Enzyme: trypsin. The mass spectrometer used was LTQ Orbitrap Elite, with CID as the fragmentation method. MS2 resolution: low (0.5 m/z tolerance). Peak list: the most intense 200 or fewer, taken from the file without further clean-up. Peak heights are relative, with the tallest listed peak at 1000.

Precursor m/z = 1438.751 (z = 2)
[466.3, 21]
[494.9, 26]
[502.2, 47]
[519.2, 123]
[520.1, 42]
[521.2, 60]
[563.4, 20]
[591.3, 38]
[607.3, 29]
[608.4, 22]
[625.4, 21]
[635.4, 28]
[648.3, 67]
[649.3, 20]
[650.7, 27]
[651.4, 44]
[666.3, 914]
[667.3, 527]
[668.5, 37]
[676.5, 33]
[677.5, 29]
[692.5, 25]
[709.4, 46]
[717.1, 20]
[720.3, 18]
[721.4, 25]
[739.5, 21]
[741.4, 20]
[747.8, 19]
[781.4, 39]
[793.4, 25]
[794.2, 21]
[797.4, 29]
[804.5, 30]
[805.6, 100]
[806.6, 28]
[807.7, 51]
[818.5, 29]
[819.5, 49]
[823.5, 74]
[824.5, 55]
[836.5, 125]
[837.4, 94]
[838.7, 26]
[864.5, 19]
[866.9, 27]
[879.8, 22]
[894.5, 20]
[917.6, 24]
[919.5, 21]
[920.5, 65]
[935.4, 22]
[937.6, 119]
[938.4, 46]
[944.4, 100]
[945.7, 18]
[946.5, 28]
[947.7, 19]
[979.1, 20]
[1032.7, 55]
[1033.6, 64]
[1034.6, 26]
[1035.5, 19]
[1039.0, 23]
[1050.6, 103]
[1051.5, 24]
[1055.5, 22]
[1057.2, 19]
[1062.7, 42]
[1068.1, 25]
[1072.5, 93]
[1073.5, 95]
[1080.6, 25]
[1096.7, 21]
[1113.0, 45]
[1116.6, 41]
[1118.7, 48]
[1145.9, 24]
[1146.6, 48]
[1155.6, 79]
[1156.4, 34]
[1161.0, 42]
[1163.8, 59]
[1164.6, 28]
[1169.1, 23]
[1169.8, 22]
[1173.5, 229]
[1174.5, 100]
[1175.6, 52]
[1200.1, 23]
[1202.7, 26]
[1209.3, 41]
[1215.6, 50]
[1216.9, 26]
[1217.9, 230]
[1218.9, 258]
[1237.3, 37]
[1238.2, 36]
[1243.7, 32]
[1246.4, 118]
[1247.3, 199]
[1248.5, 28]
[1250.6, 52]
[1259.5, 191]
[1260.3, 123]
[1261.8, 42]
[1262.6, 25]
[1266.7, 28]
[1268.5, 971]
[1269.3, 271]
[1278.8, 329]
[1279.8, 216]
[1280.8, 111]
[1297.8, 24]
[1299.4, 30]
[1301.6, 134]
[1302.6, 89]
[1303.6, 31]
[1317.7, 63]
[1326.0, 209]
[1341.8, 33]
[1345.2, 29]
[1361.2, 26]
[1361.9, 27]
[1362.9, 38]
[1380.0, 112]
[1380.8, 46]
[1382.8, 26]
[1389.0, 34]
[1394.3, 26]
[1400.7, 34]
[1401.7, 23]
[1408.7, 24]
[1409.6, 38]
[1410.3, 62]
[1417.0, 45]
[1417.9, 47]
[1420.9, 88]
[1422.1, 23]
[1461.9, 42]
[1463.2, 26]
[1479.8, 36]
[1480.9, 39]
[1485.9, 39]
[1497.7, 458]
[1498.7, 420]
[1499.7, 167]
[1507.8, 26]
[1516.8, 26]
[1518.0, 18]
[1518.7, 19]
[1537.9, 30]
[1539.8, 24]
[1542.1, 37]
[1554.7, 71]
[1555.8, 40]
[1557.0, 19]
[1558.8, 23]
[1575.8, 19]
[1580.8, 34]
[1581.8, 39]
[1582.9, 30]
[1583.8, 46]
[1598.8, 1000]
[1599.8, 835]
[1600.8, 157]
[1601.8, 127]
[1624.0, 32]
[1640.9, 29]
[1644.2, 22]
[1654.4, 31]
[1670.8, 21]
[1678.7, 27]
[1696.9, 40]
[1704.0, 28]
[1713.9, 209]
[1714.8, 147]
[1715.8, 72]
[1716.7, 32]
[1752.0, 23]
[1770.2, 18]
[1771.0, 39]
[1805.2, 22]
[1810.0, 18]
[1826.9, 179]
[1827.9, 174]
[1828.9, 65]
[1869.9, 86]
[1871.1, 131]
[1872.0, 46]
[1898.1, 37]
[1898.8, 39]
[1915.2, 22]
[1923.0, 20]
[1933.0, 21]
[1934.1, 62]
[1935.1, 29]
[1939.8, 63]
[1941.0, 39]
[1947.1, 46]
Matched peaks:
y4-NH3 502.2
y4 519.2
y4 M+1 520.1
a6 625.4
b6-H2O 635.4
y5-H2O 648.3
y5 666.3
y6 781.4
b7-H2O 805.6
b7 823.5
b8-H2O 919.5
b8-NH3 920.5
b8 937.6
b8 M+1 938.4
y7 944.4
b9-H2O 1032.7
b9-NH3 1033.6
b9-NH3 M+1 1034.6
b9 1050.6
b9 M+1 1051.5
y8 1072.5
b10-NH3 1146.6
b10 1163.8
b10 M+1 1164.6
y9 1173.5
y9 M+1 1174.5
y20(2+) 1217.9
y21(2+) 1268.5
b11 1278.8
b11 M+1 1279.8
y10 1301.6
y10 M+1 1302.6
y22(2+) 1326.0
b12-NH3 1362.9
y11 1400.7
y11 M+1 1401.7
y12 1497.7
y12 M+1 1498.7
y13-H2O 1580.8
y13-NH3 1581.8
y13-NH3 M+1 1582.9
y13 1598.8
y13 M+1 1599.8
b15 1704.0
y14 1713.9
y14 M+1 1714.8
y15 1826.9
y15 M+1 1827.9
y16-NH3 1923.0
b17 1933.0
Interpretation: LLDTPIK(ac)NLLDTPVKTQYDFPSC(cam)R
Probability: 0.99
Modified residues: acetylation on K7 and carbamidomethylation on C23 | Formula: C129H206N32O40S | Calculated mass: 2875.4790 Da | Intensity explained: 54% | Cleavages seen: 17 of 23 | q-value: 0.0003 | Measured neutral mass: 2875.487 Da | Order not fixed by the main ion series: P5-K7, P21-R24